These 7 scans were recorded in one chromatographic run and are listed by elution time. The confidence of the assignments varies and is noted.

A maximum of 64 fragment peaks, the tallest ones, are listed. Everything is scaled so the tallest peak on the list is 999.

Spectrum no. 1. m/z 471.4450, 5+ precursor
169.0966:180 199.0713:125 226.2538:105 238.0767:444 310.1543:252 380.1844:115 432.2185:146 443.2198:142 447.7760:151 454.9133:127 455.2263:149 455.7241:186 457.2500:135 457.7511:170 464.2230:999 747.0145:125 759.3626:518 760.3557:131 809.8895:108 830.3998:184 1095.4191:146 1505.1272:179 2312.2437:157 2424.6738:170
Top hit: NKVHLSFSPSQSLPASQTHMR via the M+1 peak
Est. probability: 90%
Mods: none | Bond coverage: 5 of 20 | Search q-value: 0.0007 | Neutral mass: 2352.189 Da (M+1 peak) | Stretches of unproven order: N1-S8, P9-L13, S16-T18, H19-R21
Explained peaks: 169.0966 [internal PA], 380.1844 [y6^2], 443.2198 [y3], 455.2263 [y8-H2O^2], 455.7241 [y8-H2O^2 M+1], 457.2500 [b8^2], 457.7511 [b8^2 M+1], 464.2230 [y8^2], 759.3626 [y6], 830.3998 [y7]

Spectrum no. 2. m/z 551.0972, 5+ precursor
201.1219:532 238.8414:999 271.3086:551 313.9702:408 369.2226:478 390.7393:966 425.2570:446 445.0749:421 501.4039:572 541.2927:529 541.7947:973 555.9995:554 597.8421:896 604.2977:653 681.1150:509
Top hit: AHGVDKVVAC[Carbamidomethyl]TSAFLLWDPSKVPPR via the M+1 peak
Est. probability: 60%
Neutral mass: 2750.450 Da (M+1 peak)
Explained peaks: 369.2226 [y3], 390.7393 [y7^2], 541.2927 [y9^2], 541.7947 [y9^2 M+1], 597.8421 [y10^2], 604.2977 [b12-H2O^2]

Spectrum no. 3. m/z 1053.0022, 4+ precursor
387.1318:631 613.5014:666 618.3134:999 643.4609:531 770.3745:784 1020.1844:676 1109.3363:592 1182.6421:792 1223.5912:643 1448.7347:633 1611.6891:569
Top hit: EAAKQGANIVSLPEC[Carbamidomethyl]FN[Deamidated]SPYGTNYFPEYAEKIPGESTK via the M+1 peak
Est. probability: 25%
Runners-up: EAAKQGANIVSLPEC[Carbamidomethyl]FNSPYGTN[Deamidated]YFPEYAEKIPGESTK via the M+1 peak (confidence 25%); EAAKQGANIVSLPEC[Carbamidomethyl]FNSPYGTNYFPEYAEKIPGESTK via the M+2 peak (confidence 10%)
Neutral mass: 4207.980 Da (M+1 peak)
Explained peaks (top candidate): 387.1318 [internal PEC[Carbamidomethyl]], 618.3134 [y6], 770.3745 [b8], 1182.6421 [b12], 1448.7347 [y13]

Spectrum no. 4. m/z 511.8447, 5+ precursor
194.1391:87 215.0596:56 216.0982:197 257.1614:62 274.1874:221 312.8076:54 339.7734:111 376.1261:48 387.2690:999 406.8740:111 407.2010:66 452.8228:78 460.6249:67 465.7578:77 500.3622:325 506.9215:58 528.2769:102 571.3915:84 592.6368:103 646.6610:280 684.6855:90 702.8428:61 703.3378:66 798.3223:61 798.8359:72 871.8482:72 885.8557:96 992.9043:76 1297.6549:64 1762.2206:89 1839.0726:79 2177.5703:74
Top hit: TNC[Carbamidomethyl]ELYEKLGEYGFQNAILVR, carrying a calcium ion in place of two protons (+37.947 Da) at an undetermined site
Est. probability: 90%
Protein's organism: Rattus norvegicus | Neutral mass: 2554.187 Da
Explained peaks: 194.1391 [y3^2], 216.0982 [b2], 257.1614 [y2-NH3], 274.1874 [y2], 376.1261 [b3], 387.2690 [y3], 500.3622 [y4], 571.3915 [y5], 646.6610 [y16^3], 702.8428 [y12^2], 798.3223 [b13^2], 871.8482 [b14^2], 992.9043 [b16^2]

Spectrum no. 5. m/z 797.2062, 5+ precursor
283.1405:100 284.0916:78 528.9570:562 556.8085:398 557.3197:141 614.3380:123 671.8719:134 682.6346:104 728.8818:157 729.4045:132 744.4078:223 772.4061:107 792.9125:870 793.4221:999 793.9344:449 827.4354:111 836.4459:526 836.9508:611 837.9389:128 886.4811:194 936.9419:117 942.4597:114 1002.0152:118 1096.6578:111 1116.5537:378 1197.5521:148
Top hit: NVSIGIVGKDLEFTIYDDDDVSPFLDGLEERPQRK via the M+2 peak
Est. probability: 60%
Neutral mass: 3980.995 Da (M+2 peak)
Explained peaks: 283.1405 [b3-H2O], 528.9570 [y13^3], 556.8085 [y9^2], 728.8818 [b14-NH3^2], 744.4078 [y12^2], 792.9125 [y13^2], 793.9344 [b15^2], 827.4354 [y14-H2O^2], 836.4459 [y14^2], 836.9508 [y14^2 M+1], 1096.6578 [b11], 1197.5521 [y20^2]

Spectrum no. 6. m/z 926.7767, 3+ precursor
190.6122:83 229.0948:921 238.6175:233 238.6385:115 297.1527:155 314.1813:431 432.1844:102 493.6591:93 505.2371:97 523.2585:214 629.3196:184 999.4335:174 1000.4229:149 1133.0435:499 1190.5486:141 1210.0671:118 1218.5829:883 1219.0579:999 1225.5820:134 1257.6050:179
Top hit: GGNIGDGGGAADRVIN[Deamidated]QILTEMDGMSTK
Est. probability: 35%
Runners-up: GGNIGDGGGAADRVINQ[Deamidated]ILTEMDGMSTK (confidence 10%); GGNIGDGGGAADRVINQILTEMDGMSTK via the M+1 peak (confidence 5%)
Neutral mass: 2777.308 Da
Explained peaks (top candidate): 229.0948 [b3], 505.2371 [y5-H2O], 523.2585 [y5], 1133.0435 [y22^2], 1190.5486 [y23^2], 1210.0671 [y24-H2O^2], 1219.0579 [y24^2], 1225.5820 [y11]

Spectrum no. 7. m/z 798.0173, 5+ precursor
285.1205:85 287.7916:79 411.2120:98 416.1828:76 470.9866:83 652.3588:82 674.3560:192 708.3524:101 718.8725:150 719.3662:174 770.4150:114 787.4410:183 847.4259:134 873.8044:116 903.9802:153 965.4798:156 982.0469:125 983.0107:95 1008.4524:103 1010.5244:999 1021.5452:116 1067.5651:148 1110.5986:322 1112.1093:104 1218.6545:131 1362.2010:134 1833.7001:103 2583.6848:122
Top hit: QFRELLFSVDNSISQSIGGVILFHETLYQKDSQGK via the M+2 peak
Est. probability: 60%
Neutral mass: 3985.050 Da (M+2 peak)
Explained peaks: 674.3560 [b5], 708.3524 [y12-H2O^2], 718.8725 [b12^2], 770.4150 [b6-NH3], 787.4410 [b6], 847.4259 [y14^2], 903.9802 [y15^2], 983.0107 [b17^2], 1010.5244 [y18^2], 1021.5452 [b8], 1110.5986 [y20^2]

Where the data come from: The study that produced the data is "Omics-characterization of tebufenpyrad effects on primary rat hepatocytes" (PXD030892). Sample: Rattus norvegicus. The sample: treatment: vehicle (DMSO); dose: 0 µM (1% DMSO); time: 24 h. The enzyme used for digestion was trypsin. MS/MS acquired on Q Exactive.